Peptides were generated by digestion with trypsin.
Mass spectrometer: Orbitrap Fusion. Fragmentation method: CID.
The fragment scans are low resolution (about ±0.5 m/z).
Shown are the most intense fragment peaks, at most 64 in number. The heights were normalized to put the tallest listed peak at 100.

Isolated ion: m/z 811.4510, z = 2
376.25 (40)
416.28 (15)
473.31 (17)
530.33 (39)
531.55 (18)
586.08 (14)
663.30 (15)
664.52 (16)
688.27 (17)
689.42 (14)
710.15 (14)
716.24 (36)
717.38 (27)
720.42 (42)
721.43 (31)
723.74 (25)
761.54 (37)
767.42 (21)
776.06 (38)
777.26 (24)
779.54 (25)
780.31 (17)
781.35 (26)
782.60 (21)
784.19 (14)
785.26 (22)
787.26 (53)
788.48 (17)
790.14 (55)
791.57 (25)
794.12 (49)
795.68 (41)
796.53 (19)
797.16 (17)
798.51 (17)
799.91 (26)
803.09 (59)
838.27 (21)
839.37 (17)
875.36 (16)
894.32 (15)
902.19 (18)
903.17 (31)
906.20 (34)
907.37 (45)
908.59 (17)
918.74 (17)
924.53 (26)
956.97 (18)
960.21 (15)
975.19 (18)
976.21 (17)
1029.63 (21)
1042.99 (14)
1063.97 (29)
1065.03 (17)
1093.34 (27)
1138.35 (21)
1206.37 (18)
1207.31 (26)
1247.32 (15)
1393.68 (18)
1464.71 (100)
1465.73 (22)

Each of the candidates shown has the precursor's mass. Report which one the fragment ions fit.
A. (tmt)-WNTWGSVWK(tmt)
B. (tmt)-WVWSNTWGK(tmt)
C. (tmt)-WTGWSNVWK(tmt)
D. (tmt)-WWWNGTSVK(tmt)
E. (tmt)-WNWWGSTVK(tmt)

Option E, (tmt)-WNWWGSTVK(tmt).

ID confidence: very high, 99%
Annotation: [(376.25, "y1+"), (663.30, "y4+"), (720.42, "y5+"), (906.20, "y6+"), (1206.37, "y8+"), (416.28, "b1+"), (530.33, "b2+"), (716.24, "b3+"), (688.27, "a3+")]